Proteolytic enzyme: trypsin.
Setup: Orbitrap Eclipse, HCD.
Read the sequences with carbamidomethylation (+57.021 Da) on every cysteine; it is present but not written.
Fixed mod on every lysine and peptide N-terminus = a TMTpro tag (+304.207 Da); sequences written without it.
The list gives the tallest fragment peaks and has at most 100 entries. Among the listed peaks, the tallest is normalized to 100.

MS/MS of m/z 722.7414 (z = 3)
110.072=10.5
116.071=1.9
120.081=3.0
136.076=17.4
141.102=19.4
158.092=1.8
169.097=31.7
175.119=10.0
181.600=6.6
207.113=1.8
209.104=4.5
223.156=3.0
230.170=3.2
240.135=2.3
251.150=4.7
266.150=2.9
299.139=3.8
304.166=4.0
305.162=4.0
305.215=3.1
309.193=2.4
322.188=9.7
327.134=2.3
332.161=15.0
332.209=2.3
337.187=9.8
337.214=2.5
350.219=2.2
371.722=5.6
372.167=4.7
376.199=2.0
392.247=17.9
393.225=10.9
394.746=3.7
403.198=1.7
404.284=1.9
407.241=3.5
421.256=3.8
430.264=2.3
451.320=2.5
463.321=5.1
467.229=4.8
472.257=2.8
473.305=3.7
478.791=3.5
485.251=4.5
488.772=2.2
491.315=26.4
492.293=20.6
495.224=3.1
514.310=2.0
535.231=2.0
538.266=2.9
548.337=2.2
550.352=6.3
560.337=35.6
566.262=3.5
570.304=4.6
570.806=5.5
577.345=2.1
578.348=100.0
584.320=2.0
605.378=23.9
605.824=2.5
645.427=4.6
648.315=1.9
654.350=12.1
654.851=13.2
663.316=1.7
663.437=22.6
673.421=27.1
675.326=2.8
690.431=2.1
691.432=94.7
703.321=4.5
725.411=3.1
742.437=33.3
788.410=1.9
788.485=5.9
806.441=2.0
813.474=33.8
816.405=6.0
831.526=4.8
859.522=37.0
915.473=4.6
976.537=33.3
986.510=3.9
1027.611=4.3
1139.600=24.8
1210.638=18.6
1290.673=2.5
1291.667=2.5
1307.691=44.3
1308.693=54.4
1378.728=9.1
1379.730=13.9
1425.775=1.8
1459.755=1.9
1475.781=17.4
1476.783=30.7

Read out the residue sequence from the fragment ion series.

Precursor m/z 722.7414, charge 3+, neutral mass 2165.202 Da.

y ions read from the C-terminal end; the starting point is water plus a proton (19.018):
y1 175.119: +156.101 = R
y2 322.188: +147.069 = F
y3 393.225: +71.037 = A
y4 492.293: +99.068 = V
y5 605.378: +113.085 = L/I
y6 742.437: +137.059 = H
y7 813.474: +71.037 = A
y8 976.537: +163.063 = Y
y9 1139.600: +163.063 = Y
y10 1210.638: +71.038 = A
y11 1307.691: +97.053 = P
y12 1378.728: +71.037 = A
y13 1475.781: +97.053 = P
Spacing between the final y ion and MH+: 690.43 = a gap of unknown composition

Reading from the N-terminal end, the b series starts at a proton (1.007):
b1 392.247: +391.240 = S with the terminal +304.21
b2 491.315: +99.068 = V
b3 578.348: +87.033 = S
b4 691.432: +113.084 = L/I
b5 788.485: +97.053 = P
b6 859.522: +71.037 = A
b8 1027.611: +168.089 = possibly A + P (order not shown)

The matching sequence is SVSIPAPAYYAHLVAFR, which has a calculated mass of 2165.196 Da. The masses do not tell L from I, so that choice is not read from the ladders.

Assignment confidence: secure
Annotated peaks:
- immonium H, 110.07
- immonium F, 120.08
- immonium Y, 136.08
- int(PA-CO), 141.10
- y1-NH3, 158.09
- int(PA), 169.10
- y1, 175.12
- int(AH), 209.10
- int(HL-CO), 223.16
- int(APA), 240.14
- int(HL), 251.15
- int(PAP), 266.15
- int(YY-CO), 299.14
- y2-NH3, 305.16
- whole tag, 305.22
- y2, 322.19
- int(YY), 327.13
- int(PAY), 332.16
- int(PAPA), 337.19
- int(HLV), 350.22
- y6²⁺, 371.72
- int(YAH), 372.17
- y3-NH3, 376.20
- b1, 392.25
- y3, 393.23
- int(APAY), 403.20
- y7²⁺, 407.24
- int(AHLV), 421.26
- a2, 463.32
- b2-H2O, 473.31
- int(YAHL), 485.25
- y8²⁺, 488.77
- b2, 491.32
- y4, 492.29
- int(PAYY), 495.22
- int(YYAH), 535.23
- a3, 550.35
- b3-H2O, 560.34
- int(PAYYA), 566.26
- y9²⁺, 570.30
- y9²⁺ 13C, 570.81
- b3, 578.35
- y5, 605.38
- y10²⁺, 605.82
- y11²⁺, 654.35
- y11²⁺ 13C, 654.85
- int(PAPAYY), 663.32
- a4, 663.44
- b4-H2O, 673.42
- b4, 691.43
- int(PAYYAH), 703.32
- y6-NH3, 725.41
- y6, 742.44
- b5, 788.49
- y7, 813.47
- a6, 831.53
- b6, 859.52
- y8, 976.54
- b8, 1027.61
- y9, 1139.60
- y10, 1210.64
- y11-NH3, 1290.67
- y11-NH3 13C, 1291.67
- y11, 1307.69
- y11 13C, 1308.69
- y12, 1378.73
- y12 13C, 1379.73
- y13, 1475.78
- y13 13C, 1476.78